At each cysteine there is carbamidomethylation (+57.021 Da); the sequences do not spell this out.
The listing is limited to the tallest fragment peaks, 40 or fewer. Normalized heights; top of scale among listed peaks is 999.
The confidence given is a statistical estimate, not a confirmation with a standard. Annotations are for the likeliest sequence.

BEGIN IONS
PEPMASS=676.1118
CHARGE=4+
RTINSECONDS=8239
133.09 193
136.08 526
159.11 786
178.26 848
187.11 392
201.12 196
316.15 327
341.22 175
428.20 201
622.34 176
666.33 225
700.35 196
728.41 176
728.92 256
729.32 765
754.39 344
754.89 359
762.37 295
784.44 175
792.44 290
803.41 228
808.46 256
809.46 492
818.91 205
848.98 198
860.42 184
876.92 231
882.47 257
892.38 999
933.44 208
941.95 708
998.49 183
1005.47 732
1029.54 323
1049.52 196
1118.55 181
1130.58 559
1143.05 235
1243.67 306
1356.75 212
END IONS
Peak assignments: y7 882.47 | y8 1029.54 | y9 1130.58 | y10 1243.67 | y10++ 622.34 | y11 1356.75 | y12++ 728.41 | y13++ 792.44 | y14++ 848.98 | b6 729.32 | b7 892.38 | b8 1005.47 | b9 1118.55 | int(IQV) 341.22 | imm. Y 136.08 | y12++ iso1 728.92
Plausible peptides:
#1 HLEEYGYLIQVLLTFLQDELHK (90%)
Modified residues: none
Calculated monoisotopic mass: 2700.4163 Da
Error: +0.7 ppm
Backbone bonds with an ion: 10 of 21
Neutral mass: 2700.418 Da
Stretches of unproven order: H1-G6, L16-K22

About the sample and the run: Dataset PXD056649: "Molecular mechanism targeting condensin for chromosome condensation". Species: Saccharomyces cerevisiae. Conditions of this sample: material: recombinant full-length Sgo1 with condensin holo-complex; treatment: BS3 crosslinking; extract: gel band, GluC then trypsin digest. enzyme=trypsin. The mass spectrometer was Orbitrap Fusion Lumos.